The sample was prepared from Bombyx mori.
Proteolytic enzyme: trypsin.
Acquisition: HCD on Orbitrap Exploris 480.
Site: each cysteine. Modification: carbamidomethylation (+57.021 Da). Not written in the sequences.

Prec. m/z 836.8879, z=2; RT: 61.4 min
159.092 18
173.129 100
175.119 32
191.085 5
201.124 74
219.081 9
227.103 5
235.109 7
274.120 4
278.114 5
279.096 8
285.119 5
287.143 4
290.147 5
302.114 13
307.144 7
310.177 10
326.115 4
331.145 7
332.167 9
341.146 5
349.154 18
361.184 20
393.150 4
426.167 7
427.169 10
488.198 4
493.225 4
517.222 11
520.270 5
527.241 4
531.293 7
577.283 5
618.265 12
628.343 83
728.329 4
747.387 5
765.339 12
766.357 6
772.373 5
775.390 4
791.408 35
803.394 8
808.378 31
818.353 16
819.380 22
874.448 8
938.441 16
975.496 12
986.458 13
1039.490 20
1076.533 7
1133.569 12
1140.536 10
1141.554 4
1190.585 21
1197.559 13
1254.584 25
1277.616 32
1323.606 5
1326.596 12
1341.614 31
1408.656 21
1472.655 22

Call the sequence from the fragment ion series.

The precursor m/z of 836.8879 at charge 2+ translates to a neutral mass of 1671.761 Da.

y series, C-terminal residue first, counted from water plus a proton (19.018):
y1 175.119: +156.101 = R
y2 290.147: +115.028 = D
y3 361.184: +71.037 = A
y5 531.293: +170.109 = a gap consistent with A + V, or G + L/I
y6 628.343: +97.050 = P
y7 791.408: +163.065 = Y
y8 938.441: +147.033 = M(+15.99)
y9 1039.490: +101.049 = T
y10 1140.536: +101.046 = T
y11 1197.559: +57.023 = G
y12 1254.584: +57.025 = G
y13 1341.614: +87.030 = S
y14 1472.655: +131.041 = M
End of the y ladder to MH+: 200.11 = a gap consistent with L/I + S, or T + V

The b-ion series, read from the N-terminus, with a start of 1.007 (one proton):
b2 201.124: +200.117 = a gap consistent with L/I + S, or T + V
b3 332.167: +131.043 = M

So far the sequence reads [200.117 Da]MSGGTTM[Oxidation]YP[170.109 Da]ADR, with masses in place of the unread parts.

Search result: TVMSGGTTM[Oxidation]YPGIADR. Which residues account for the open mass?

200.117 = TV (calculated 200.116)
170.109 = GI (calculated 170.106)
Calculated mass 1671.760 Da; observed 1671.761 Da.

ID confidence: 99%
Ions assigned: [(173.129, "a2"), (628.343, "y6"), (201.124, "b2"), (791.408, "y7"), (1277.616, "y13-CH4SO"), (175.119, "y1"), (1341.614, "y13"), (1254.584, "y12"), (1472.655, "y14"), (1408.656, "y14-CH4SO"), (1190.585, "y12-CH4SO"), (1039.490, "y9"), (361.184, "y3"), (938.441, "y8"), (1197.559, "y11"), (975.496, "y9-CH4SO"), (1133.569, "y11-CH4SO"), (1140.536, "y10"), (332.167, "b3"), (219.081, "internal MS"), (874.448, "y8-CH4SO"), (1076.533, "y10-CH4SO"), (531.293, "y5"), (290.147, "y2"), (1323.606, "y13-H2O"), (191.085, "internal MS-CO")]